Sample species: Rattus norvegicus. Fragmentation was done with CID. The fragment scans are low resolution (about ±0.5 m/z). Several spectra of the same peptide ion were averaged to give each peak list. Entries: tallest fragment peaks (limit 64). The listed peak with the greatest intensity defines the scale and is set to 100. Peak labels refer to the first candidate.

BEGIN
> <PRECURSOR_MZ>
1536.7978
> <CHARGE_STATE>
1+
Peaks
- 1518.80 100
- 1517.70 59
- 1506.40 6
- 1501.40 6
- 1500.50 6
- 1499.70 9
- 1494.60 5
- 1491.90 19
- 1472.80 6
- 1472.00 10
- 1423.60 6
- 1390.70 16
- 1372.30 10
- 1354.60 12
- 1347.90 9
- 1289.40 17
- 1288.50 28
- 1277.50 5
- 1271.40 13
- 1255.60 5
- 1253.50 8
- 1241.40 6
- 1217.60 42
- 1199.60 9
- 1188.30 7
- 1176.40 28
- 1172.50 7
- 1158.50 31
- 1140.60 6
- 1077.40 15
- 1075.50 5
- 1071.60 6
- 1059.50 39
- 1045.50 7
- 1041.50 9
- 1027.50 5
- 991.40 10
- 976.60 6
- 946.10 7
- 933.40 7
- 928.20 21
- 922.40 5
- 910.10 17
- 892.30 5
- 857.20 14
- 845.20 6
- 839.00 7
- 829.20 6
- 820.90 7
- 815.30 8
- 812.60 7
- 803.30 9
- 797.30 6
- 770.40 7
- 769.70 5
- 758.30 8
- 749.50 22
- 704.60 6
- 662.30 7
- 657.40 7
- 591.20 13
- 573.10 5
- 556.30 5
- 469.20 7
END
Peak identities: parent-H2O (1518.80), y(11) (1217.60), b(10)-H2O (1059.50), b(11)-H2O (1158.50), b(11) (1176.40), y(12) (1288.50), b(9)-H2O (928.20), y(12) isotope (1289.40), b(13) (1390.70), b(10) (1077.40), b(8)-H2O (857.20), b(12)-H2O (1271.40), y(5) (591.20), y(9) (991.40)
Sequence: TFAPEEISAMVLTK, probability 0.99
Mods: none
Bond coverage: 7 of 13
Protein: Endoplasmic reticulum chaperone BiP (Hspa5, P06761)